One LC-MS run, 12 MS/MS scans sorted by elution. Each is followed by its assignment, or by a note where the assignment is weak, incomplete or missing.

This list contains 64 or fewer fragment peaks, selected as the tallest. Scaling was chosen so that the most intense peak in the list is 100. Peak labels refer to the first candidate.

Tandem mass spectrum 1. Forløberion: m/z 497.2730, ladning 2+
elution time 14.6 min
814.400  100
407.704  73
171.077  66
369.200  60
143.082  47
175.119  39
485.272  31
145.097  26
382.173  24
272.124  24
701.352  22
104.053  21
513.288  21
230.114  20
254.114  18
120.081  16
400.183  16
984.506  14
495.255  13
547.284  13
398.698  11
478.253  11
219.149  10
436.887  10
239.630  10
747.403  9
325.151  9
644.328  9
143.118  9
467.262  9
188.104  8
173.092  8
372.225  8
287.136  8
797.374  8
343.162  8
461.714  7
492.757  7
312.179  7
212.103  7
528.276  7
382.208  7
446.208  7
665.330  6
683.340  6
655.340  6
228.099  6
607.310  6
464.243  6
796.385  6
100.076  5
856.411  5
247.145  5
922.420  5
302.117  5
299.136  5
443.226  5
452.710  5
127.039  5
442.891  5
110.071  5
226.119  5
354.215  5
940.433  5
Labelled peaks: none
Hits: no peptide assigned

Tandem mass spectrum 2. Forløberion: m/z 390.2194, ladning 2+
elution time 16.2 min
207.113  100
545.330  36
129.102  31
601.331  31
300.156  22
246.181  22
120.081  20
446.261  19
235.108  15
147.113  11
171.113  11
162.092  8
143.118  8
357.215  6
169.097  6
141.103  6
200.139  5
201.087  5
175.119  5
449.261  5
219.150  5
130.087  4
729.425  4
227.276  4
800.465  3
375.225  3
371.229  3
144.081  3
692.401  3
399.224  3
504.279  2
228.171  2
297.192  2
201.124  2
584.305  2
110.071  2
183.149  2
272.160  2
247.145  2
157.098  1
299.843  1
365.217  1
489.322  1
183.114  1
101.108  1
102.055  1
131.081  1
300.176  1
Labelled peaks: 147.113 y1+ +K; 246.181 y2+ +V; 375.225 y3+ +E; 446.261 y4+ +A; 545.330 y5+ +V; 692.401 y6+ +F; 235.108 b2+ +SF; 129.102 y1-H2O+; 130.087 y1-NH3+; 228.171 y2-H2O+; 357.215 y3-H2O+; 207.113 a2+; 143.118 VA-CO internal; 171.113 VA internal; 201.087 AE internal; 219.150 FV-CO internal; 247.145 FV internal; 300.156 VAE internal; 399.224 VAEV internal; 101.108 imm K; 102.055 imm E; 120.081 imm F
Hits:
1. SFVAEVK - confident

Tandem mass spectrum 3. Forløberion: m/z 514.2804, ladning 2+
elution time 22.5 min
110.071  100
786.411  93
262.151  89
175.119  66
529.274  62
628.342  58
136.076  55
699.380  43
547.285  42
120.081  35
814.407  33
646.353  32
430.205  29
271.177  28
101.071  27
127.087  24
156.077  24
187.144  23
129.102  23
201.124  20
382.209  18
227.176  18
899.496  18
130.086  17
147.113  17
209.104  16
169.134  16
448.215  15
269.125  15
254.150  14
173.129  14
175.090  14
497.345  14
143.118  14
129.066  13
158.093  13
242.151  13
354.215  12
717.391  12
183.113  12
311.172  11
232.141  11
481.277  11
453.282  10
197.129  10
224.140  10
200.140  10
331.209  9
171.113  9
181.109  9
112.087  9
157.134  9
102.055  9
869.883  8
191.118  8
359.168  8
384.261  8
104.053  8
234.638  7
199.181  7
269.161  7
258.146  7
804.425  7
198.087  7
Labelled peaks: 175.119 y1+ +R; 262.151 y2+ +S; 359.168 y3+ +D(-h2o); 430.205 y4+ +A; 529.274 y5+ +V; 628.342 y6+ +V; 699.380 y7+ +A; 786.411 y8+ +S; 899.496 y9+ +L; 129.066 b2+ +GA; 242.151 b3+ +L; 158.093 y1-NH3+; 224.140 b3-H2O+; 311.172 b4-H2O+; 382.209 b5-H2O+; 481.277 b6-H2O+; 101.071 a2+; 143.118 AV-CO internal; 171.113 AV internal; 173.129 LS-CO internal; 183.113 LS-H2O internal; 201.124 LS internal; 258.146 SAV internal; 112.087 imm R-NH3
Hits:
1. GALSAVVAD(-h2o)SR - fairly confident

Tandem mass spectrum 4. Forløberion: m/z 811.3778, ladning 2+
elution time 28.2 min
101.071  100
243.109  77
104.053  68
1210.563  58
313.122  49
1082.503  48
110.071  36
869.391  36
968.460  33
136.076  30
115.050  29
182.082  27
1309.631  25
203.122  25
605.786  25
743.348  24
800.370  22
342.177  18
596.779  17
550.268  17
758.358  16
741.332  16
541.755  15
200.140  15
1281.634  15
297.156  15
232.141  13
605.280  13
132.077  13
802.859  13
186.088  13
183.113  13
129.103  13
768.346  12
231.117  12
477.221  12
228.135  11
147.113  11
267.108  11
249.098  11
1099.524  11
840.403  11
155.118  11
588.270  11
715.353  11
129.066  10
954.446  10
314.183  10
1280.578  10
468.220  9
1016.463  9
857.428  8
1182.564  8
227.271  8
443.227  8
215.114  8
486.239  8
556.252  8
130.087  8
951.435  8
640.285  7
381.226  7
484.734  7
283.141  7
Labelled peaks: 182.082 y1+ +Y; 313.122 y2+ +M; 1016.463 y9+; 1280.578 y11+ +TY; 115.050 b2+ +GG; 243.109 b3+ +Q; 342.177 b4+ +V; 443.227 b5+ +T; 743.348 b7+ +YH; 800.370 b8+ +G; 954.446 b10+ +PG; 1082.503 b11+ +Q; 541.755 b11++; 1210.563 b12+ +Q; 605.786 b12++; 1309.631 b13+ +V; 596.779 b12-H2O++; 215.114 a3+; 314.183 a4+; 715.353 a7+; 1182.564 a12+; 1281.634 a13+; 802.859 parent-NH3++; 186.088 GQ internal; 200.140 QV-CO internal; 203.122 VM-CO internal; 228.135 QV internal; 231.117 VM internal; 283.141 PGQ internal; 101.071 imm Q; 104.053 imm M; 110.071 imm H; 136.076 imm Y
Hits:
1. GGQVTYHGPGQQVMY - confident

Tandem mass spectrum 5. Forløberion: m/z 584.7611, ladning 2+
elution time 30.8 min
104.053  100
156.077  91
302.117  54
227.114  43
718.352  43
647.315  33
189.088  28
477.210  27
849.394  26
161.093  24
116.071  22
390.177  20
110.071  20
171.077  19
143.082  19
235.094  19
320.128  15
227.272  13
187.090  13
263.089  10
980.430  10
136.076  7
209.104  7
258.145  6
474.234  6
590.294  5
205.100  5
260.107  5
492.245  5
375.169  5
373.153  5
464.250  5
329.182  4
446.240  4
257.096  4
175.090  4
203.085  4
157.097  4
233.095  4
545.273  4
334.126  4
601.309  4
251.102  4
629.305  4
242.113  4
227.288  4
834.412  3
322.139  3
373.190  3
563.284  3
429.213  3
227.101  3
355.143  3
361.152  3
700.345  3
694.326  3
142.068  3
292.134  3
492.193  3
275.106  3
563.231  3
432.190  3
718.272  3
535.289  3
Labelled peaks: 156.077 y1+ +H; 227.114 y2+ +A; 390.177 y3+ +Y; 477.210 y4+ +S; 590.294 y5+ +L; 647.315 y6+ +G; 718.352 y7+ +A; 849.394 y8+ +M; 980.430 y9+ +M; 189.088 b2+ +ST; 320.128 b3+ +M; 209.104 y2-H2O+; 629.305 y6-H2O+; 700.345 y7-H2O+; 171.077 b2-H2O+; 302.117 b3-H2O+; 161.093 a2+; 292.134 a3+; 175.090 MA-CO internal; 203.085 MA internal; 205.100 TM-CO internal; 233.095 TM internal; 235.094 MM-CO internal; 251.102 SY internal; 258.145 GLS internal; 260.107 MAG internal; 263.089 MM internal; 322.139 SYA internal; 329.182 AGLS internal; 334.126 MMA internal; 373.190 MAGL internal; 104.053 imm M; 110.071 imm H; 136.076 imm Y
Hits:
1. STMMAGLSYAH - confident

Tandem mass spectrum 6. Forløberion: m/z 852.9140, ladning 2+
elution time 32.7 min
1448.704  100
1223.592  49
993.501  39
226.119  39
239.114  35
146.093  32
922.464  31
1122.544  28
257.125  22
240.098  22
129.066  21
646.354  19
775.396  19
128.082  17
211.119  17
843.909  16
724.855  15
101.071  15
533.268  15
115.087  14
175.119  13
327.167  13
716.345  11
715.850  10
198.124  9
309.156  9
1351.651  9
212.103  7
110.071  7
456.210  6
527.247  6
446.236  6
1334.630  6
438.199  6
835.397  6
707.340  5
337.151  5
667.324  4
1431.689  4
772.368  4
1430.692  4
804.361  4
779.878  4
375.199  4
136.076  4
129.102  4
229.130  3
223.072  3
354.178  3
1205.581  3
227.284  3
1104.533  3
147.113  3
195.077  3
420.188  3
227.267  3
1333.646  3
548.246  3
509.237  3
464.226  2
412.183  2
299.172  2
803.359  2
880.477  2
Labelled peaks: 175.119 y1+ +R; 375.199 y3+ +AE; 446.236 y4+ +A; 533.268 y5+ +S; 646.354 y6+ +L; 775.396 y7+ +E; 922.464 y8+ +F; 993.501 y9+ +A; 1122.544 y10+ +E; 1223.592 y11+ +T; 1351.651 y12+ +Q; 1448.704 y13+ +P; 724.855 y13++; 257.125 b2+ +QQ; 354.178 b3+ +P; 1104.533 y10-H2O+; 1205.581 y11-H2O+; 1333.646 y12-H2O+; 1334.630 y12-NH3+; 667.324 y12-H2O++; 1430.692 y13-H2O+; 1431.689 y13-NH3+; 715.850 y13-H2O++; 716.345 y13-NH3++; 779.878 y14-H2O++; 239.114 b2-H2O+; 240.098 b2-NH3+; 337.151 b3-NH3+; 464.226 b4-H2O+; 101.071 a1+; 229.130 a2+; 843.909 parent-H2O++; 198.124 QP-CO internal; 226.119 QP internal; 309.156 PQT-H2O internal; 327.167 PQT internal; 456.210 PQTE internal; 527.247 PQTEA internal
Hits:
1. QQPQTEAFELSAAER - confident

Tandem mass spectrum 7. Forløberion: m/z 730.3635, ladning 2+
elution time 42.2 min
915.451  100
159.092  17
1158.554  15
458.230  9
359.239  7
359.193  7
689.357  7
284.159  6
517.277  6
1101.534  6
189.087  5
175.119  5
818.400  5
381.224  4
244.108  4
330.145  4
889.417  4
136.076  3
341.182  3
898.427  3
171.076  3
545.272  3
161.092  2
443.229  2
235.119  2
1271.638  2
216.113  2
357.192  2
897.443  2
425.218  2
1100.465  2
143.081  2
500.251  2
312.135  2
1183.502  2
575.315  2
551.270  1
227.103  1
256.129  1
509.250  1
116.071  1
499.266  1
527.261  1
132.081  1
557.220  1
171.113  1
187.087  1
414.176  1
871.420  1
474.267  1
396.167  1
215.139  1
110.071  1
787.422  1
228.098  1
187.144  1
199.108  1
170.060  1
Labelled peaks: 175.119 y1+ +R; 359.239 y3+ +AL; 474.267 y4+ +D; 575.315 y5+ +T; 689.357 y6+ +N; 818.400 y7+ +E; 915.451 y8+ +P; 458.230 y8++; 1101.534 y9+ +W; 551.270 y9++; 1158.554 y10+ +G; 1271.638 y11+ +L; 189.087 b2+ +ST; 359.193 b4+ +LG; 545.272 b5+ +W; 897.443 y8-H2O+; 898.427 y8-NH3+; 171.076 b2-H2O+; 284.159 b3-H2O+; 341.182 b4-H2O+; 527.261 b5-H2O+; 161.092 a2+; 517.277 a5+; 171.113 LG internal; 187.144 TL-CO internal; 199.108 PE-CO internal; 215.139 TL internal; 216.113 GW-CO internal; 227.103 PE internal; 244.108 GW internal; 357.192 LGW internal; 557.220 PENTD internal; 159.092 imm W
Hits:
1. STLGWPENTDALR - confident

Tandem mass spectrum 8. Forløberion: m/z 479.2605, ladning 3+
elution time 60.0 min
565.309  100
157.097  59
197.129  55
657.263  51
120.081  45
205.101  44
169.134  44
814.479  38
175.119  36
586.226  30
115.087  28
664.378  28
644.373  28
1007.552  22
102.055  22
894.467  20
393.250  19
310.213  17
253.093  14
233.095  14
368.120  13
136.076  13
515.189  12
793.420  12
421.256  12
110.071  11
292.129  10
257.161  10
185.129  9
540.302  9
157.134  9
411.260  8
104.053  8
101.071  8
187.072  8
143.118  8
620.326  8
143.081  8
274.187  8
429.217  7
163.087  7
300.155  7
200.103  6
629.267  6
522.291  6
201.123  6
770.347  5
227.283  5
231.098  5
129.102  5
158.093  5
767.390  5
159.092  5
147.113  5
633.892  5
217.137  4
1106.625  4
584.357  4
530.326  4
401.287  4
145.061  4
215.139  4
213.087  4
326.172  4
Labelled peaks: 175.119 y1+ +R; 274.187 y2+ +V; 421.256 y3+ +F; 565.309 y5+ +SG; 664.378 y6+ +V; 793.420 y7+ +E; 894.467 y8+ +T; 1007.552 y9+ +I; 1106.625 y10+ +V; 233.095 b2+ +TM; 429.217 b4+ +PV; 158.093 y1-NH3+; 257.161 y2-NH3+; 205.101 a2+; 292.129 SGF internal; 310.213 PVI internal; 411.260 PVIT internal; 540.302 PVITE internal; 102.055 imm E; 104.053 imm M; 120.081 imm F
Hits:
1. TMPVITEVSGFVR - confident

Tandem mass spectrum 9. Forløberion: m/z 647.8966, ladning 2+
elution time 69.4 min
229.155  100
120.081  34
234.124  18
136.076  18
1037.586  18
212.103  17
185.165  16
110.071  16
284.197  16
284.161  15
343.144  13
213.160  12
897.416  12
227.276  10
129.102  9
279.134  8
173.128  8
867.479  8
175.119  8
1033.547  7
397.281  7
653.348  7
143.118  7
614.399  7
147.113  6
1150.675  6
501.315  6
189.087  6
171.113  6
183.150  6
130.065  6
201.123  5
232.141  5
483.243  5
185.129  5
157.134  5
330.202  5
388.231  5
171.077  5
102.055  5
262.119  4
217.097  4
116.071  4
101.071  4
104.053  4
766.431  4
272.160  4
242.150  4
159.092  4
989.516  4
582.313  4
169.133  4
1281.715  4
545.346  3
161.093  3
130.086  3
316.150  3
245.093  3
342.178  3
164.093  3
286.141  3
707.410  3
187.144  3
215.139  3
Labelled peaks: 229.155 y2+ +PL; 330.202 y3+ +T; 213.160 b2+ +VI; 284.197 b3+ +A; 397.281 b4+ +L; 707.410 b7-NH3+; 185.165 a2+; 242.150 LGA internal; 342.178 NNL internal
Hits:
1. VIALVNNLGATPL - tentative

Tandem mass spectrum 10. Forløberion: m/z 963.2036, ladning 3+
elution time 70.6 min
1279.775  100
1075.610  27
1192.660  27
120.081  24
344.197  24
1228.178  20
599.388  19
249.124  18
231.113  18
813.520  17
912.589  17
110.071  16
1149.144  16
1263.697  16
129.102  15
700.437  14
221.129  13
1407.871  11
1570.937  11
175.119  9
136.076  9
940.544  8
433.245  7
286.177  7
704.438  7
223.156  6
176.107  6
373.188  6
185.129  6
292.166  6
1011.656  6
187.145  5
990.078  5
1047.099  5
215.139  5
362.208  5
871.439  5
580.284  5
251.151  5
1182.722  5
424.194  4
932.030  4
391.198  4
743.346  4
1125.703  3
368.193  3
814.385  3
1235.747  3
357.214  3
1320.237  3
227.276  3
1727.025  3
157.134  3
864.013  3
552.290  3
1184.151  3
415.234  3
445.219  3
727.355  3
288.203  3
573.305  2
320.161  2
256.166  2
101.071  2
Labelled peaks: 175.119 y1+ +R; 288.203 y2+ +L; 599.388 y5+ +PTI; 700.437 y6+ +T; 813.520 y7+ +L; 912.589 y8+ +V; 1011.656 y9+ +V; 1125.703 y10+ +N; 1182.722 y11+ +G; 1279.775 y12+ +P; 1407.871 y13+ +K; 704.438 y13++; 1570.937 y14+ +Y; 1727.025 y16+ +GV; 864.013 y16++; 940.544 y17++ +H(ox); 990.078 y18++ +V; 1047.099 y19++ +N; 1075.610 y20++ +G; 1149.144 y21++ +F; 1192.660 y22++ +S; 1228.178 y23++ +A; 1263.697 y24++ +A; 1320.237 y25++ +I; 249.124 b2+ +FT; 362.208 b3+ +I; 433.245 b4+ +A; 932.030 y17-NH3++; 1184.151 y22-NH3++; 231.113 b2-H2O+; 344.197 b3-H2O+; 415.234 b4-H2O+; 573.305 b6-H2O+; 221.129 a2+; 157.134 IA-CO internal; 185.129 IA internal; 187.145 TI-CO internal; 215.139 TI internal; 256.166 IAA internal; 286.177 TIA internal; 292.166 YK internal; 320.161 GVY internal; 357.214 TIAA internal; 368.193 PGNV internal; 424.194 GNVH(ox) internal; 110.071 imm H; 120.081 imm F; 136.076 imm Y
Hits:
1. FTIAASFGNVH(ox)GVYKPGNVVLTPTILR - fairly confident

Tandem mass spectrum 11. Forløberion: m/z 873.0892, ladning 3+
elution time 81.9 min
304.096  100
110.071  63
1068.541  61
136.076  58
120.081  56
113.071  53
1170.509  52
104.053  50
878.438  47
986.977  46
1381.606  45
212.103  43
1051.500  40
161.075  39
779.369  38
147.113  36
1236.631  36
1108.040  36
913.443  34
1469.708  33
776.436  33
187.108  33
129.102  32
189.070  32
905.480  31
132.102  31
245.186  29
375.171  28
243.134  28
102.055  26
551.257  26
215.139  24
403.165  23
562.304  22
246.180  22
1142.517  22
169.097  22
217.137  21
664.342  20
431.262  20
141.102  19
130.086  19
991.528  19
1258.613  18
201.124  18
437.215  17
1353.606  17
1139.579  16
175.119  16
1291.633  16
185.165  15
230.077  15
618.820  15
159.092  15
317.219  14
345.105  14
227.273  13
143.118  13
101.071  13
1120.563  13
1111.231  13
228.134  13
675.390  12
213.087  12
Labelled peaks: 147.113 y1+ +K; 246.180 y2+ +V; 317.219 y3+ +A; 431.262 y4+ +N; 562.304 y5+ +M; 675.390 y6+ +L; 776.436 y7+ +T; 905.480 y8+ +E; 1068.541 y9+ +Y; 1139.579 y10+ +A; 1236.631 y11+ +P; 618.820 y11++; 913.443 y17++; 986.977 y18++ +F; 1051.500 y19++ +E; 1108.040 y20++ +L; 189.070 b2+ +GM; 304.096 b3+ +D; 403.165 b4+ +V; 1170.509 b11+; 1381.606 b13+ +PN; 129.102 y1-H2O+; 130.086 y1-NH3+; 161.075 a2+; 375.171 a4+; 1142.517 a11+; 1353.606 a13+; 141.102 PA-CO internal; 169.097 PA internal; 212.103 PN internal; 215.139 TL internal; 228.134 GGI internal; 243.134 LE internal; 102.055 imm E; 104.053 imm M; 120.081 imm F; 136.076 imm Y
Hits:
1. GMDVLEFGGIEPNPAYETLMNAVK and a sodium ion in place of a proton (+21.982 Da), position not fixed by the fragments - fairly confident

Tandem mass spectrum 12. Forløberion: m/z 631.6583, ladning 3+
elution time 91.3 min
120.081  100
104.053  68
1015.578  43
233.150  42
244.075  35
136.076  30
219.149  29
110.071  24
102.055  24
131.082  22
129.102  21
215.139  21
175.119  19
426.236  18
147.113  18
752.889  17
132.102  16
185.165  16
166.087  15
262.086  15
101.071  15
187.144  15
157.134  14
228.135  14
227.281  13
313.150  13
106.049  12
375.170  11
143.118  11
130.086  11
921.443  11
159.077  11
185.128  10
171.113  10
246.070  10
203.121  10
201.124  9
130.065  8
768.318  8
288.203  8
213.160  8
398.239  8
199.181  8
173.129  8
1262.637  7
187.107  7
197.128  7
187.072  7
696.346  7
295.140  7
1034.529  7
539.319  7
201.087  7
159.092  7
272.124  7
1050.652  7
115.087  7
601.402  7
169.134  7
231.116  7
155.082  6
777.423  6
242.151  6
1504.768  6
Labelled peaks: none
Hits: no confident match

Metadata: Proteins were digested with trypsin. The experiment used HCD for fragmentation.